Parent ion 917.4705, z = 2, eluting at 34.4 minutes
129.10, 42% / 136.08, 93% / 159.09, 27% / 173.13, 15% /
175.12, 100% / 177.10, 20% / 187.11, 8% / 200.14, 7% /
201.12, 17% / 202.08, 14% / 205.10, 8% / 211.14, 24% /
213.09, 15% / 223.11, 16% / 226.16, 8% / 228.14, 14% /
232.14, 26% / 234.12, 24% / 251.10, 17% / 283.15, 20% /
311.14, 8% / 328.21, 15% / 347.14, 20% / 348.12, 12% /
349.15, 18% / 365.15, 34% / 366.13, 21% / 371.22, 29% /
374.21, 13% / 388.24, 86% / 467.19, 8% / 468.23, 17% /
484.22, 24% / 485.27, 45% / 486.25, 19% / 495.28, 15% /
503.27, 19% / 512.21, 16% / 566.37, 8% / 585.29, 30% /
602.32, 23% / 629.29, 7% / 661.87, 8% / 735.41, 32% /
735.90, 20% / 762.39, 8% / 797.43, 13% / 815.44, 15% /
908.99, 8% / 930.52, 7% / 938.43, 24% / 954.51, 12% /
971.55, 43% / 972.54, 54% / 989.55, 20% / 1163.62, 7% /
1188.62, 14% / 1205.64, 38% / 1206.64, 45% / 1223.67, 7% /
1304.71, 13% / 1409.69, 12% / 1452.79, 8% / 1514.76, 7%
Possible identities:
1) YSNFVSFPLYLN(+0.98)GRR (confidence 0.99)
Modified residues: deamidation on N12
Molecular formula: C86H124N22O23
Calculated monoisotopic mass: 1832.9210 Da
Share of listed intensity explained: 59%
Bonds covered: 8 of 14
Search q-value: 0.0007
Protein: Heat shock protein 75 kDa, mitochondrial (TRAP1, Q12931)
Position in protein: 277-291
Organism: Homo sapiens
Neutral mass: 1832.926 Da
Marked peaks: 175.12 = y1; 136.08 = immonium Y; 388.24 = y3; 972.54 = y8-NH3; 1206.64 = y10-NH3; 1205.64 = y10-H2O; 365.15 = b3; 735.41 = y12++; 371.22 = y3-NH3; 211.14 = int. PL; 484.22 = a4; 602.32 = int. PLYLN(+0.98); 989.55 = y8; 347.14 = b3-H2O; 503.27 = y4; 486.25 = y4-NH3; 349.15 = int. SNF; 251.10 = b2; 223.11 = a2; 512.21 = b4; 495.28 = y8++; 202.08 = int. SN; 374.21 = int. PLY; 1304.71 = y11-H2O; 348.12 = b3-NH3; 1452.79 = y12-NH3; 187.11 = int. VS; 762.39 = y6-NH3; 661.87 = y11++; 1223.67 = y10

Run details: Taxonomy: Homo sapiens. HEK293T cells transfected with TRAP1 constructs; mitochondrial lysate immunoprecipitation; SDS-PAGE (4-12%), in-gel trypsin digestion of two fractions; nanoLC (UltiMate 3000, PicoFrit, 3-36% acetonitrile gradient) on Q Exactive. Sample details: strain: HEK293T; material: mitochondrial lysate pull-down; treatment: bait: TRAP1 wild type. Peptides were produced with trypsin as the protease. For these measurements the instrument was Q Exactive and fragmentation was done by HCD.